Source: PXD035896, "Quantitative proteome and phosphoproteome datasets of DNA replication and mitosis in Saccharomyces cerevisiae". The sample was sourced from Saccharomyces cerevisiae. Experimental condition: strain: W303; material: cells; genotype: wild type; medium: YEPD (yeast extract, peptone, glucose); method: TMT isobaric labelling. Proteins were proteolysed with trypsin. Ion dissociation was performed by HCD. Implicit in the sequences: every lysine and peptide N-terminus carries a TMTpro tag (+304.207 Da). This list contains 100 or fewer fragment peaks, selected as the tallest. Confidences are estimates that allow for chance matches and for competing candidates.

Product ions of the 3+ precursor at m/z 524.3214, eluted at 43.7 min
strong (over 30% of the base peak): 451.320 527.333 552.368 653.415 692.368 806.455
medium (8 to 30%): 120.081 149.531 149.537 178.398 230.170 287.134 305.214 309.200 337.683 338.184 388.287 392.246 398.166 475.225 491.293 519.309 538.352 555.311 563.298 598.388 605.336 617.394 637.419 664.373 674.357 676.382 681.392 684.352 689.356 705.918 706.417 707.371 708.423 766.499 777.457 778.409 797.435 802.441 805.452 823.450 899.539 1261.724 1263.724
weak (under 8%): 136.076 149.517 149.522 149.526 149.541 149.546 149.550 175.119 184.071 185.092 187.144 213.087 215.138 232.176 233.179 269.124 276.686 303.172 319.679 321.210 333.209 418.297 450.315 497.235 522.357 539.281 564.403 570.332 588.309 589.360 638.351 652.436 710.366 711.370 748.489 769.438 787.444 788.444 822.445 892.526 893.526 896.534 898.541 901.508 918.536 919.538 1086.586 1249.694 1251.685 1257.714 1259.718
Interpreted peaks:
m/z 451.320: y1 +K
m/z 552.368: y2 +T
m/z 276.686: y2(2+)
m/z 653.415: y3 +T
m/z 766.499: y4 +L
m/z 491.293: b1 +W
m/z 605.336: b2 +N
m/z 692.368: b3 +S
m/z 805.452: b4 +L
m/z 918.536: b5 +L
m/z 748.489: y4-H2O
m/z 588.309: b2-NH3
m/z 674.357: b3-H2O
m/z 787.444: b4-H2O
m/z 901.508: b5-NH3
m/z 664.373: a3
m/z 777.457: a4
m/z 305.214: whole tag
Putative peptide: WNSLLTTK - 0.99
Chemical formula: C60[13C]14H121N13[15N]4O19
Calculated mass: 1569.9376 Da
Precursor mass error: +3.0 ppm
Intensity explained: 32%
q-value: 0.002
Protein: Cysteine proteinase 1, mitochondrial (LAP3, Q01532)
Location: 205-212
Taxon: Saccharomyces cerevisiae
Order taken from the database: none